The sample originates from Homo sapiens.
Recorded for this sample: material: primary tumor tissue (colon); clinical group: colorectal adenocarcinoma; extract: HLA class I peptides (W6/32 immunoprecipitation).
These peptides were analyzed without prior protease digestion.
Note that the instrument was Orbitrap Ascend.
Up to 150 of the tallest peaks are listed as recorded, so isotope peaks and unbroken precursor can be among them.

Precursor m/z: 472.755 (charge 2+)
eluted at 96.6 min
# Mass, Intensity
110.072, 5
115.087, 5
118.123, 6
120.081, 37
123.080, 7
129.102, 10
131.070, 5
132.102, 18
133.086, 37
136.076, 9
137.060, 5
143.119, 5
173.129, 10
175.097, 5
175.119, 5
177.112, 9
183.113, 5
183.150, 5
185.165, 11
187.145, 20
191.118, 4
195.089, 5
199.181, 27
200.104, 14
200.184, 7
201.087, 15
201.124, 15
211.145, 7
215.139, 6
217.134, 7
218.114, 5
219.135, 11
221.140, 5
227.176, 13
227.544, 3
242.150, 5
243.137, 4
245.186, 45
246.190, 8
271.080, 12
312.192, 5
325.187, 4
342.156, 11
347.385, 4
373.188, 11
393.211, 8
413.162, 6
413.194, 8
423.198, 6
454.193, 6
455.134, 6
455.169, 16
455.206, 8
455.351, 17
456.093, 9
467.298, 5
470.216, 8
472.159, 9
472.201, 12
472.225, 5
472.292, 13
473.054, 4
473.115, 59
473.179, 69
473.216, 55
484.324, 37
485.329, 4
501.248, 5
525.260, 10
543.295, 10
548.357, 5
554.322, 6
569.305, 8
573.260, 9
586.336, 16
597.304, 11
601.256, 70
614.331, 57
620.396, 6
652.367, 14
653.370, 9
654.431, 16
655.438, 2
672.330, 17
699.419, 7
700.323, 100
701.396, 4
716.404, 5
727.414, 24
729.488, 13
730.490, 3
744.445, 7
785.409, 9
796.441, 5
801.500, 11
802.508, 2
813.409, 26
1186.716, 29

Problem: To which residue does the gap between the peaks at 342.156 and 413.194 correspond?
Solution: The two peaks differ by 71.038; this matches alanine (A), residue mass 71.037.

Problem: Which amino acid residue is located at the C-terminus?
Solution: It is leucine or isoleucine (L/I).

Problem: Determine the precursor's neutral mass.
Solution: Subtract 1.00728 from the m/z and multiply the result by 2: 943.495 Da.

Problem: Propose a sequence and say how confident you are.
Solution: GHFAGMVLI
Certainty: 99%

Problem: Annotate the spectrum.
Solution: 110.072 imm H, 120.081 imm F, 132.102 y1, 195.089 b2, 227.176 y2-H2O, 245.186 y2, 246.190 y2 isotope, 342.156 b3, 413.194 b4, 470.216 b5, 573.260 a6, 601.256 b6, 672.330 a7, 700.323 b7, 785.409 a8, 813.409 b8